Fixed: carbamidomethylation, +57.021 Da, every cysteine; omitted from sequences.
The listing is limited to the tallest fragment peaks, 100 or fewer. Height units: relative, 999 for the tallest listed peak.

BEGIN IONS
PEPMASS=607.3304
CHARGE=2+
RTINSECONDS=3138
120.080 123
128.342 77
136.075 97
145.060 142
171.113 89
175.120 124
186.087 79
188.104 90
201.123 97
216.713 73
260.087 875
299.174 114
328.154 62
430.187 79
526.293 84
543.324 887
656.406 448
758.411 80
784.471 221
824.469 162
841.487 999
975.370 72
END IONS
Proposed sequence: SGDLGQLPTGIR (confidence 99%)
Molecular formula: C51H88N16O18
Monoisotopic mass: 1212.6463 Da
Mass error: -0.0 ppm
Taxon: Homo sapiens
Peptide ends: one end was not made by the enzyme
Order taken from the database: S1-G2, P8-I11
Ion assignments: 145.060 b2; 171.113 int(LG); 175.120 y1; 186.087 int(GQ); 260.087 b3; 526.293 y5-NH3; 543.324 y5; 656.406 y6; 784.471 y7; 824.469 y8-NH3; 841.487 y8

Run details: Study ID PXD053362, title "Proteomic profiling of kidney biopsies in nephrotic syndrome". Material from Homo sapiens was analysed. Sample conditions: material: laser-microdissected kidney biopsy tissue (FFPE); clinical group: idiopathic nephrotic syndrome. Cleaved with trypsin. How were the spectra acquired? On Orbitrap Exploris 480, using HCD.